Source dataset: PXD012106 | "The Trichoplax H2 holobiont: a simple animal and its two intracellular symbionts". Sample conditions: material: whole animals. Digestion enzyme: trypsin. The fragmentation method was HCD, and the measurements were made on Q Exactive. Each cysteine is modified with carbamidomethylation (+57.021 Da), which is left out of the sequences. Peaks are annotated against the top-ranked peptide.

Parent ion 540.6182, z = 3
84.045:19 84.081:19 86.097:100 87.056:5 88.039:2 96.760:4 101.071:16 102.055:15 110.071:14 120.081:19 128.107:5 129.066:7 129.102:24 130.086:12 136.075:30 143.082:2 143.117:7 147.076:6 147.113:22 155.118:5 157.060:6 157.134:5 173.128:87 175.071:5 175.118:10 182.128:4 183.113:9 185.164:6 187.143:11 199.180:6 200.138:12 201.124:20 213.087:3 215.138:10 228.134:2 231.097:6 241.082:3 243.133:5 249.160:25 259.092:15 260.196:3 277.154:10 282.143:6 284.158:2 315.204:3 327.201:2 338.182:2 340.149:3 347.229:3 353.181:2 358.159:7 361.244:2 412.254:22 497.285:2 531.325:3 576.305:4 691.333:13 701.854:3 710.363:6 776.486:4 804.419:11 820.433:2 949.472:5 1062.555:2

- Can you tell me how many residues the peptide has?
  14 residues long.

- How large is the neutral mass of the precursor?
  1618.833 Da [(m/z − 1.00728) × 3].

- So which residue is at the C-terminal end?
  That is lysine (K).

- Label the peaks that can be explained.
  {"imm E-H2O": 84.045, "imm K-NH3": 84.081, "imm L/I": 86.097, "imm D": 88.039, "imm E": 102.055, "y1-H2O": 129.102, "y1-NH3": 130.086, "y1": 147.113, "a2": 173.128, "b2-H2O": 183.113, "b2": 201.124, "y2": 260.196, "internal VEE-H2O": 340.149, "internal VEE": 358.159, "y3": 361.244, "y12-NH3^2+": 701.854, "y12^2+": 710.363, "y7": 820.433, "y8": 949.472, "y9": 1062.555}

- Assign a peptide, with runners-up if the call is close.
  TVEEVIEDKTDTIK, 99%

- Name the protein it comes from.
  long-chain-fatty-acid--CoA ligase (TRIADDRAFT_49993, B3RRR3, Trichoplax adhaerens), residues 517 to 530.

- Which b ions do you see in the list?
  b2.

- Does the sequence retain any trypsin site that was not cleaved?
  Total missed: 1 (after K9).

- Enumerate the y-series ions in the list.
  y1, y2, y3, y7, y8, y9 and y12.